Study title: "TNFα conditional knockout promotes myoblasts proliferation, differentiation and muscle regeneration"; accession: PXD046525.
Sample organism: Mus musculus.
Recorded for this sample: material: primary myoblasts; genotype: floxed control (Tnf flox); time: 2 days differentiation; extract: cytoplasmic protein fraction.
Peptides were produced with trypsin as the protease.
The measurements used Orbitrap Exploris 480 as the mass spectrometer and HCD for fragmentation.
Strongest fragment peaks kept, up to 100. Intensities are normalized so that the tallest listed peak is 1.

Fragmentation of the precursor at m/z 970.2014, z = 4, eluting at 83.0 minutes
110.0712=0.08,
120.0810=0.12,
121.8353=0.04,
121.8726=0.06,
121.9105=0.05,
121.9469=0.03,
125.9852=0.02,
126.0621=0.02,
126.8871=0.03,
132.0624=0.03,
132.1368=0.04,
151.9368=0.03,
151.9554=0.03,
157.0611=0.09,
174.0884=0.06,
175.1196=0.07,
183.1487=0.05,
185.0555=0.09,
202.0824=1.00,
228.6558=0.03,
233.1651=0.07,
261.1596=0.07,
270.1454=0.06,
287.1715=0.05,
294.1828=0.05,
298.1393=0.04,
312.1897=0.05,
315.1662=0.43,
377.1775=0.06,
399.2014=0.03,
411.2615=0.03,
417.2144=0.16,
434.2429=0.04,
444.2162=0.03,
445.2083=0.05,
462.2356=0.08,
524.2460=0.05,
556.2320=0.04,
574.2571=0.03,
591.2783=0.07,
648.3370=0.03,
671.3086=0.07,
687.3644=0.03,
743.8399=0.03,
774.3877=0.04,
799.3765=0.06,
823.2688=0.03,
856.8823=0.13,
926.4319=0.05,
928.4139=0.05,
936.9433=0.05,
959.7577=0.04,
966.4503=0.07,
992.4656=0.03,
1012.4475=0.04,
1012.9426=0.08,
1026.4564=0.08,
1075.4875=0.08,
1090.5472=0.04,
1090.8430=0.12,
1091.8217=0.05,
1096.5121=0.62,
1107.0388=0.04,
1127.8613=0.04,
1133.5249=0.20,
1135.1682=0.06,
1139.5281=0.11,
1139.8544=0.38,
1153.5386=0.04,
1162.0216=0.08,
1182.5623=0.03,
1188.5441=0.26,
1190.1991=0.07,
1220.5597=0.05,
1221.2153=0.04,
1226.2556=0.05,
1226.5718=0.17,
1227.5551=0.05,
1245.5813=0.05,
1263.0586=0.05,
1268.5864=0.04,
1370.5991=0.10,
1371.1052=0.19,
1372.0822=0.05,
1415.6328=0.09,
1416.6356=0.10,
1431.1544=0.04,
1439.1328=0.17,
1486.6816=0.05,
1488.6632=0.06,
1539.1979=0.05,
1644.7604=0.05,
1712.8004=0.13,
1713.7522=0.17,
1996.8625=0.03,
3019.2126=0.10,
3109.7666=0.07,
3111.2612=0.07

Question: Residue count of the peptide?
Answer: It has 33 residues.

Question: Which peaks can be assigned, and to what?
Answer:
y1+ +R: 175.1196
y3+ +SD: 377.1775
y4+ +F: 524.2460
y5+ +F: 671.3086
y6+ +Q: 799.3765
y7+ +E: 928.4139
y8+ +F: 1075.4875
y11+ +PQD: 1415.6328
y12+ +A: 1486.6816
y12++: 743.8399
y14++ +PE: 856.8823
y17++ +SSH: 1012.4475
y19++ +WI: 1162.0216
y21++ +SD: 1263.0586
y23++ +SQ: 1370.5991
y24++ +H: 1439.1328
y24+++: 959.7577
y25++ +V: 1488.6632
y26++ +T: 1539.1979
y26+++: 1026.4564
y28+++ +PI: 1096.5121
y29+++ +E: 1139.5281
y30+++ +F: 1188.5441
y31+++ +L: 1226.2556
b2+ +SN: 202.0824
b3+ +L: 315.1662
b4+ +F: 462.2356
b5+ +E: 591.2783
b2-NH3+: 185.0555
b3-NH3+: 298.1393
b4-NH3+: 445.2083
b5-NH3+: 574.2571
a2+: 174.0884
a3+: 287.1715
a4+: 434.2429
int(LF-CO): 233.1651
int(LF): 261.1596
int(PIT-H2O): 294.1828
int(PIT): 312.1897
int(PITV): 411.2615
imm H: 110.0712
imm F: 120.0810
y17++ 13C: 1012.9426
y29+++ 13C: 1139.8544
y23++ 13C: 1371.1052
y11+ 13C: 1416.6356

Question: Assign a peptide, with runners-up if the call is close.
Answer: SNLFEPITVHSQSDWISSHPEAPQDFEQFFSDR
Est. probability: 99%
Other candidates: nothing close

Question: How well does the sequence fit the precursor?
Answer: Calc. m/z 970.1987, error +2.8 ppm.